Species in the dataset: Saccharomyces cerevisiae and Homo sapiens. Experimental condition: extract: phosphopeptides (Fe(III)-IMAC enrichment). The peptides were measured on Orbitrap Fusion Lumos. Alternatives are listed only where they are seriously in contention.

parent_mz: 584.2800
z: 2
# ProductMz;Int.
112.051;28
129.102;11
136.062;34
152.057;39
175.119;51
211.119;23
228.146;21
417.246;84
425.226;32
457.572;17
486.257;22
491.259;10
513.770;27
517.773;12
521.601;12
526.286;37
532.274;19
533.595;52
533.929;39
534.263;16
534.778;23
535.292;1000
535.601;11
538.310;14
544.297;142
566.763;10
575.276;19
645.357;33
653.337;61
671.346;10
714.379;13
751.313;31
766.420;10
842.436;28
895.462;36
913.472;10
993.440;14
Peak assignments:
ion	m/z
y1 +R	175.119
y3 +LE	417.246
y4 +D	532.274
y5 +L	645.357
b2 +AR	228.146
b6	751.313
b8 +LE	993.440
y6-H3PO4	714.379
y7-H3PO4	842.436
b2-NH3	211.119
b4-H3PO4	425.226
b5-H3PO4	538.310
b6-H3PO4	653.337
b7-H3PO4	766.420
b8-H3PO4	895.462
p-H3PO4(2+)	535.292
p-H2O(2+)	575.276
Leading candidate: ARQS(ph)LDLER
Confidence: 99%
Modifications: phosphorylation on S4
Formula: C44H79N16O19P
Theoretical neutral mass: 1166.5445 Da
Measured neutral mass: 1166.545 Da